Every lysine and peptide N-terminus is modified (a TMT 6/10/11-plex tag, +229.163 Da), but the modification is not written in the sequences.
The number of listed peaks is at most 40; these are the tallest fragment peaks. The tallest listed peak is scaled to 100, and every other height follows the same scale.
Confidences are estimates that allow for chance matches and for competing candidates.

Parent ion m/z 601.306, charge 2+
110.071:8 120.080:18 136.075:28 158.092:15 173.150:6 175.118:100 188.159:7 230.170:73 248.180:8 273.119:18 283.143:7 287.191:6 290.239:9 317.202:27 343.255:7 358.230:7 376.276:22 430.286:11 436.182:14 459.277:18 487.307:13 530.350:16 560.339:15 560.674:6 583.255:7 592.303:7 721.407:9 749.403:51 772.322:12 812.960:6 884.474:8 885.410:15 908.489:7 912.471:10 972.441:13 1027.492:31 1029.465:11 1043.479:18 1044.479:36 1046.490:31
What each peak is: 175.118 -> y1, 772.322 -> y6, 885.410 -> y7, 317.202 -> b1, 430.286 -> b2, 487.307 -> b3, 749.403 -> b5, 912.471 -> b6, 1027.492 -> b7, 158.092 -> y1-NH3, 273.119 -> y2-NH3, 436.182 -> y3-NH3, 583.255 -> y4-NH3, 721.407 -> a5, 884.474 -> a6, 592.303 -> p-H2O^2+, 120.080 -> imm(F), 136.075 -> imm(Y), 230.170 -> whole tag
Peptide candidates:
1. SLGDFYDR (confident, 99%)
Modifications: only the fixed ones
Monoisotopic mass: 1200.5978 Da
Bonds covered: 6 of 7
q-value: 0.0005
Residues whose order the peaks leave open: D4-F5

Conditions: In terms of species, the sample is from Canis lupus familiaris. The sample: strain: MDCK-II. The enzyme used for digestion was trypsin. Note that the instrument was Orbitrap Fusion Lumos.